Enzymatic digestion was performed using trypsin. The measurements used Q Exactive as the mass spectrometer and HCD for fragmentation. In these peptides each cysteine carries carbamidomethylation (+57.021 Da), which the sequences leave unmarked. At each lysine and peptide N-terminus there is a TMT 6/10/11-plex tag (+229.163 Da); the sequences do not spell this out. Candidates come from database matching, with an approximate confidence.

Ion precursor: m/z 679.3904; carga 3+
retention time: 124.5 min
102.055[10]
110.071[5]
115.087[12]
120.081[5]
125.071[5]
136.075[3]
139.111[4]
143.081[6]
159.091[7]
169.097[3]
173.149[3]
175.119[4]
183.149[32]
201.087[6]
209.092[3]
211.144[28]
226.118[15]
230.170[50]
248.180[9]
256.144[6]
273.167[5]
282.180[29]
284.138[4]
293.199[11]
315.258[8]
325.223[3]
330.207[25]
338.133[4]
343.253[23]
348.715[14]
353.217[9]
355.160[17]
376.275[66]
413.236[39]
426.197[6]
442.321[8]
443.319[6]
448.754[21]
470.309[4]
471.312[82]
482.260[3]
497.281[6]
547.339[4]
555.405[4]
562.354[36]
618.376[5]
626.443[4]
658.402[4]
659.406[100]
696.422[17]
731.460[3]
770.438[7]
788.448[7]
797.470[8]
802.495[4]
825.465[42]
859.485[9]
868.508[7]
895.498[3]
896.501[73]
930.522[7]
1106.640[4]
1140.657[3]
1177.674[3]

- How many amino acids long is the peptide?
  Peptide length = 14 residues.

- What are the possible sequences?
  LQPQEAPLAAEPWK - 99%

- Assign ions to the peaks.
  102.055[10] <imm(E)>
110.071[5] <unassigned>
115.087[12] <internal-AA-CO>
120.081[5] <unassigned>
125.071[5] <unassigned>
136.075[3] <unassigned>
139.111[4] <unassigned>
143.081[6] <internal-AA>
159.091[7] <imm(W)>
169.097[3] <internal-AP>
173.149[3] <unassigned>
175.119[4] <unassigned>
183.149[32] <internal-PL-CO>
201.087[6] <internal-EA>
209.092[3] <unassigned>
211.144[28] <internal-PL>
226.118[15] <internal-QP>
230.170[50] <tag ion>
248.180[9] <unassigned>
256.144[6] <internal-PW-CO>
273.167[5] <y(2)-NH3++>
282.180[29] <internal-APL>
284.138[4] <internal-PW>
293.199[11] <unassigned>
315.258[8] <a(1)>
325.223[3] <unassigned>
330.207[25] <y(3)++>
338.133[4] <unassigned>
343.253[23] <b(1)>
348.715[14] <unassigned>
353.217[9] <internal-APLA>
355.160[17] <internal-PQE>
376.275[66] <y(1)>
413.236[39] <unassigned>
426.197[6] <internal-PQEA>
442.321[8] <unassigned>
443.319[6] <a(2)>
448.754[21] <unassigned>
470.309[4] <unassigned>
471.312[82] <b(2)>
482.260[3] <internal-PLAAE>
497.281[6] <unassigned>
547.339[4] <unassigned>
555.405[4] <unassigned>
562.354[36] <y(2)>
618.376[5] <unassigned>
626.443[4] <unassigned>
658.402[4] <unassigned>
659.406[100] <y(3)>
696.422[17] <b(4)>
731.460[3] <unassigned>
770.438[7] <y(4)-H2O>
788.448[7] <y(4)>
797.470[8] <a(5)>
802.495[4] <unassigned>
825.465[42] <b(5)>
859.485[9] <y(5)>
868.508[7] <a(6)>
895.498[3] <unassigned>
896.501[73] <b(6)>
930.522[7] <y(6)>
1106.640[4] <b(8)>
1140.657[3] <y(8)>
1177.674[3] <b(9)>

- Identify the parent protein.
  NF-kappa-B inhibitor alpha (Nfkbia, Q9Z1E3), residues 54 to 67.

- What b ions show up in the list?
  b1, b2, b4, b5, b6, b8 and b9.

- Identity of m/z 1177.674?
  mz=1177.674; ion=b(9); description=the first 9 residues (LQPQEAPLA), charge 1+

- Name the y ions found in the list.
  y1, y2, y3, y4, y5, y6 and y8.